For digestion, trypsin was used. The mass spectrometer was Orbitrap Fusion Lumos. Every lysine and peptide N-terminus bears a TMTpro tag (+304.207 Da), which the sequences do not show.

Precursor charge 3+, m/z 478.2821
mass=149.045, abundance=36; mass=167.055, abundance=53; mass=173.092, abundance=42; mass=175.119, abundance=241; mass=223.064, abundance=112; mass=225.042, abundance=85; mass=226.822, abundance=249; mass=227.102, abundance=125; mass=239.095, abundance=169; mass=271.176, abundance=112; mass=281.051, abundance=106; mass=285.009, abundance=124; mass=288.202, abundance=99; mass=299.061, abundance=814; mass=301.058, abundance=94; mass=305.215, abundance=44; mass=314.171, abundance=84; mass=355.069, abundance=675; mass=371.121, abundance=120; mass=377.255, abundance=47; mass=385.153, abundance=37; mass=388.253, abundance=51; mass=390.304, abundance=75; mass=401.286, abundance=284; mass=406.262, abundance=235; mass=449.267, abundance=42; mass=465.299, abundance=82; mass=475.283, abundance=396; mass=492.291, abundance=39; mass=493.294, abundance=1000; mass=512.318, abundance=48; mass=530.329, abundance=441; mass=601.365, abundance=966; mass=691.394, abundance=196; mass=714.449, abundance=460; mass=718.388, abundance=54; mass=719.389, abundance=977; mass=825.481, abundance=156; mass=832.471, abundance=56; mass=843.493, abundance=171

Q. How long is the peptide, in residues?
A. Its length is 10 residues.

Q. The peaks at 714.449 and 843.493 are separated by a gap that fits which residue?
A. The residue mass of glutamate (E) is 129.043, which matches the gap of 129.044.

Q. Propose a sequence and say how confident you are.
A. TSPELAELLR (0.99)

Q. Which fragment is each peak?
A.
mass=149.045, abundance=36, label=unknown; mass=167.055, abundance=53, label=unknown; mass=173.092, abundance=42, label=unknown; mass=175.119, abundance=241, label=y1; mass=223.064, abundance=112, label=unknown; mass=225.042, abundance=85, label=unknown; mass=226.822, abundance=249, label=unknown; mass=227.102, abundance=125, label=int(PE); mass=239.095, abundance=169, label=unknown; mass=271.176, abundance=112, label=y2-NH3; mass=281.051, abundance=106, label=unknown; mass=285.009, abundance=124, label=unknown; mass=288.202, abundance=99, label=y2; mass=299.061, abundance=814, label=unknown; mass=301.058, abundance=94, label=unknown; mass=305.215, abundance=44, label=intact tag; mass=314.171, abundance=84, label=int(ELA); mass=355.069, abundance=675, label=unknown; mass=371.121, abundance=120, label=unknown; mass=377.255, abundance=47, label=unknown; mass=385.153, abundance=37, label=unknown; mass=388.253, abundance=51, label=unknown; mass=390.304, abundance=75, label=unknown; mass=401.286, abundance=284, label=y3; mass=406.262, abundance=235, label=b1; mass=449.267, abundance=42, label=unknown; mass=465.299, abundance=82, label=a2; mass=475.283, abundance=396, label=b2-H2O; mass=492.291, abundance=39, label=unknown; mass=493.294, abundance=1000, label=b2; mass=512.318, abundance=48, label=y4-H2O; mass=530.329, abundance=441, label=y4; mass=601.365, abundance=966, label=y5; mass=691.394, abundance=196, label=a4; mass=714.449, abundance=460, label=y6; mass=718.388, abundance=54, label=unknown; mass=719.389, abundance=977, label=b4; mass=825.481, abundance=156, label=y7-H2O; mass=832.471, abundance=56, label=b5; mass=843.493, abundance=171, label=y7